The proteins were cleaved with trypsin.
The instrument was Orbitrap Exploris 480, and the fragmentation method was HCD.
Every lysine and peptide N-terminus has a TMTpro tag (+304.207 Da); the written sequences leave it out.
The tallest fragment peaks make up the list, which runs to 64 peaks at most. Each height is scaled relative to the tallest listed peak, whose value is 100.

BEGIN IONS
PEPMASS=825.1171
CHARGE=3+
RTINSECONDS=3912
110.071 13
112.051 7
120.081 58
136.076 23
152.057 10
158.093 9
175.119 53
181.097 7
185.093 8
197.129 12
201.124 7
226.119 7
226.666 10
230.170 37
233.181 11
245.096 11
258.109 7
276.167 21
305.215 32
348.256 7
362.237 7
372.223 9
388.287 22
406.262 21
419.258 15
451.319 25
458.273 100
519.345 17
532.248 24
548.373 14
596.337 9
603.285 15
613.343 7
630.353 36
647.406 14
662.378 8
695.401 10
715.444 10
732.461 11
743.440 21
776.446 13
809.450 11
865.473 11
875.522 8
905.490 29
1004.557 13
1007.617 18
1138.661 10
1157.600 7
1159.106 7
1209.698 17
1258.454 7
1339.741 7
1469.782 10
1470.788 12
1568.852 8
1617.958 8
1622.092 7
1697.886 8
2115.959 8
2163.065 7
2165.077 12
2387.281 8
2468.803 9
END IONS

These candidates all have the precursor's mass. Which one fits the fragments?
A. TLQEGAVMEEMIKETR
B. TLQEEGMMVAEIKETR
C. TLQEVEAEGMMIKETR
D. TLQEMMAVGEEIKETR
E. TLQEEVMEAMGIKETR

Answer: E
b and y ions with a match: 10 for A, 10 for B, 11 for C, 8 for D and 15 for E.

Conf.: 99%
Fragment matches: 158.093 y1-NH3, 175.119 y1, 276.167 y2, 305.215 cleaved tag, 406.262 b1, 419.258 y4++, 519.345 b2, 647.406 b3, 732.461 int. GIKE, 776.446 b4, 905.490 b5, 1004.557 b6, 1007.617 y6, 1138.661 y7, 1209.698 y8, 1469.782 y10, 1470.788 y10 iso1, 1568.852 y11, 1697.886 y12